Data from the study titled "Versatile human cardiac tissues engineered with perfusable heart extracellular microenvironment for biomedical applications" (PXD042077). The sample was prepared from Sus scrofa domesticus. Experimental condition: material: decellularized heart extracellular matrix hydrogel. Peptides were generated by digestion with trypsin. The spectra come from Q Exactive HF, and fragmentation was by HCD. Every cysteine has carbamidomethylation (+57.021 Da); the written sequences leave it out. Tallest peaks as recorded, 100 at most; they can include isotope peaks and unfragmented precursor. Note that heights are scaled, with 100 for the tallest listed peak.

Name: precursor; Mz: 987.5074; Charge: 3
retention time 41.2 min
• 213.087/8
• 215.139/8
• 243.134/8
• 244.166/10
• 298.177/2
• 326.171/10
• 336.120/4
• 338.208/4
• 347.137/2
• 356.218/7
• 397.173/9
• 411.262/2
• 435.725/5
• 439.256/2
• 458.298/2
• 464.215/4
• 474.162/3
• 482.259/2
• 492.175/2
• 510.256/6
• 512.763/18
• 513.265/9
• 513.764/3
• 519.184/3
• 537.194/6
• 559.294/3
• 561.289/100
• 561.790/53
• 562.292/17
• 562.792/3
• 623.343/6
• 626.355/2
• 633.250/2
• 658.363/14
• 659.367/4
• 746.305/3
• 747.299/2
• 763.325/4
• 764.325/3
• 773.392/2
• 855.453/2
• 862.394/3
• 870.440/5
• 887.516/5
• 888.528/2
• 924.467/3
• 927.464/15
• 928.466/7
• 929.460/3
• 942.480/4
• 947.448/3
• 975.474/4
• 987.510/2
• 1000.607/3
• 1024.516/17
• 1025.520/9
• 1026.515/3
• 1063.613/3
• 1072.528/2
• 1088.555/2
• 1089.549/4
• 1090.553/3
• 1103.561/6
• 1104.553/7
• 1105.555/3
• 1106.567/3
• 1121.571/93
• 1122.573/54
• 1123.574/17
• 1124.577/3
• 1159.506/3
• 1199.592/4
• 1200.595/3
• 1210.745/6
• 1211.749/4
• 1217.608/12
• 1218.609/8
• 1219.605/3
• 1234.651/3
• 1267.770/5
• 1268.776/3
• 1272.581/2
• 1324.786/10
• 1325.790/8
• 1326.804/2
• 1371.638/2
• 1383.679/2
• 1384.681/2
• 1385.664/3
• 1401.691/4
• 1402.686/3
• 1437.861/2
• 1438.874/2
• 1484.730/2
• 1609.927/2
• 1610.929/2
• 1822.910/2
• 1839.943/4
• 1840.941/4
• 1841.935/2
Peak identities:
- 559.294: y4+
- 658.363: y5+
- 773.392: y6+
- 870.440: y7+
- 435.725: y7++
- 927.464: y8+
- 1024.516: y9+
- 512.763: y9++
- 1121.571: y10+
- 561.289: y10++
- 1234.651: y11+
- 243.134: b2+
- 356.218: b3+
- 942.480: b8+
- 1089.549: b9+
- 1217.608: b10+
- 1401.691: b12+
- 1839.943: b16+
- 1103.561: y10-H2O+
- 1104.553: y10-NH3+
- 338.208: b3-H2O+
- 924.467: b8-H2O+
- 1072.528: b9-NH3+
- 1199.592: b10-H2O+
- 1383.679: b12-H2O+
- 1822.910: b16-NH3+
- 215.139: a2+
- 987.510: precursor+++
- 213.087: internal-PD
- 326.171: internal-PDL
- 397.173: internal-PSPD
- 439.256: internal-PDLI
- 464.215: internal-PPGPD
- 510.256: internal-PSPDL
- 623.343: internal-PSPDLI
- 513.265: y9++ iso1
- 513.764: y9++ iso2
- 561.790: y10++ iso1
- 562.292: y10++ iso2
- 562.792: y10++ iso3
- 659.367: y5+ iso1
- 928.466: y8+ iso1
- 1025.520: y9+ iso1
- 1026.515: y9+ iso2
- 1090.553: b9+ iso1
- 1105.555: y10-NH3+ iso1
- 1106.567: y10-NH3+ iso2
- 1122.573: y10+ iso1
- 1123.574: y10+ iso2
- 1124.577: y10+ iso3
- 1200.595: b10-H2O+ iso1
- 1218.609: b10+ iso1
- 1219.605: b10+ iso2
- 1384.681: b12-H2O+ iso1
- 1402.686: b12+ iso1
- 1840.941: b16+ iso1
- 1841.935: b16+ iso2
Peptide: EILVDEKDFQPSPDLIPPGPDVQQQR
ID confidence: secure, 99%
Modified residues: none
Elemental formula: C131H206N34O44
Error: +2.6 ppm
Explained intensity: 81%
Order not shown by the fragments: E1-I2, V4-D8, P11-S12, P13-L15, Q23-R26